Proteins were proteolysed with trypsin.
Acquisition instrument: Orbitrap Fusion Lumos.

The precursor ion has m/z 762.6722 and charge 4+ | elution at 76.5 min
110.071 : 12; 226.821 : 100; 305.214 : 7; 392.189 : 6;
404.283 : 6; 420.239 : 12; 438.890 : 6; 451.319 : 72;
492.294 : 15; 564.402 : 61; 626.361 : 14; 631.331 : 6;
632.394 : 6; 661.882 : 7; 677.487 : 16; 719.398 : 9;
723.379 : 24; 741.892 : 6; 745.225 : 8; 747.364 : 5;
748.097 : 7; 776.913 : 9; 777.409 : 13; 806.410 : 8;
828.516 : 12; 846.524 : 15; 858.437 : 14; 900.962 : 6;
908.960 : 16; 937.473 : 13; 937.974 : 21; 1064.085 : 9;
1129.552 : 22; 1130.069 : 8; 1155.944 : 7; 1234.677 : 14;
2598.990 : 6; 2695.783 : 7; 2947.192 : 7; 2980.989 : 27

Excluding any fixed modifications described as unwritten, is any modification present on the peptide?
Yes, this peptide carries a TMTpro tag on the N-terminus, a TMTpro tag on K6 and a TMTpro tag on K20.

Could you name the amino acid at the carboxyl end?
K = lysine.

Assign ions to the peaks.
* 451.319 = y1 +K[+304.2071]
* 564.402 = y2 +L
* 677.487 = y3 +L
* 420.239 = b1 +[+304.2071]-D
* 631.331 = b3 +PN
* 626.361 = b6^2 +STK[+304.2071]
* 661.882 = b7^2 +A
* 719.398 = b8^2 +D
* 776.913 = b9^2 +D
* 858.437 = b10^2 +Y
* 908.960 = b11^2 +T
* 937.473 = b12^2 +G
* 1129.552 = b16^2
* 1234.677 = b6-NH3
* 305.214 = tag ion
* 777.409 = b9^2 iso1
* 937.974 = b12^2 iso1

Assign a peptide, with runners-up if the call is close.
[+304.2071]-DPNSTK[+304.2071]ADDYTGPATDLLLK[+304.2071]
Conf.: very strong
Next best: none in contention